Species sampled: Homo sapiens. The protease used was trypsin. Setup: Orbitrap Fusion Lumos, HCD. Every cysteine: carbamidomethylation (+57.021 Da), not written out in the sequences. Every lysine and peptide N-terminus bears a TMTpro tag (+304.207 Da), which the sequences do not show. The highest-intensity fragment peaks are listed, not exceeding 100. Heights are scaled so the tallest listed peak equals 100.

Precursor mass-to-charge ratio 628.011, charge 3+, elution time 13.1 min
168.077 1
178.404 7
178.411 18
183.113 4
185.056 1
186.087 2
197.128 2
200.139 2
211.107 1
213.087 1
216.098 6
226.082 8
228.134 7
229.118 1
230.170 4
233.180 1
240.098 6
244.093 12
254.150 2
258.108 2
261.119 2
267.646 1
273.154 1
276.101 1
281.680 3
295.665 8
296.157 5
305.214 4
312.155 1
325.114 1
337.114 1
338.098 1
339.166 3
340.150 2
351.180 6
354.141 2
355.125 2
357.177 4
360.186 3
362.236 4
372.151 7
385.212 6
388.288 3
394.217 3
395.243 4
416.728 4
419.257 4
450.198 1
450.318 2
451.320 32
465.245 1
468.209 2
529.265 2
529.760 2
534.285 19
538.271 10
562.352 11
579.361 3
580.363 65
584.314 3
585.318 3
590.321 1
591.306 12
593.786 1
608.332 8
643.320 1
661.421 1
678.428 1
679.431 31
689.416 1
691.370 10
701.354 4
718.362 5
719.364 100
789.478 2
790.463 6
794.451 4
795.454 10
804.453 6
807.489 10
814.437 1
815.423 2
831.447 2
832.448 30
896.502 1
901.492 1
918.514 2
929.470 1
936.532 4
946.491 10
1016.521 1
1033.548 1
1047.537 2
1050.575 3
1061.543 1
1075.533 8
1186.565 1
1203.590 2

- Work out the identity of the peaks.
  451.320 [y1+], 580.363 [y2+], 679.431 [y3+], 807.489 [y4+], 936.532 [y5+], 1050.575 [y6+], 362.236 [b1+], 419.257 [b2+], 534.285 [b3+], 591.306 [b4+], 719.364 [b5+], 832.448 [b6+], 946.491 [b7+], 1075.533 [b8+], 1203.590 [b9+], 562.352 [y2-H2O+], 281.680 [y2-H2O++], 661.421 [y3-H2O+], 789.478 [y4-H2O+], 790.463 [y4-NH3+], 395.243 [y4-H2O++], 918.514 [y5-H2O+], 1033.548 [y6-NH3+], 701.354 [b5-H2O+], 814.437 [b6-H2O+], 815.423 [b6-NH3+], 929.470 [b7-NH3+], 1186.565 [b9-NH3+], 691.370 [a5+], 804.453 [a6+], 1047.537 [a8+], 186.087 [internal-GQ], 200.139 [internal-IN-CO], 211.107 [internal-VE-H2O], 216.098 [internal-NE-CO], 226.082 [internal-NE-H2O], 228.134 [internal-IN], 229.118 [internal-VE], 240.098 [internal-EQ-H2O], 244.093 [internal-NE], 258.108 [internal-EQ], 339.166 [internal-INE-H2O], 354.141 [internal-NEQ-H2O], 357.177 [internal-INE], 372.151 [internal-NEQ], 305.214 [whole tag]

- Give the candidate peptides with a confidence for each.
    GGDGQINEQVEK (99%)

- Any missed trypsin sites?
  No missed cleavages.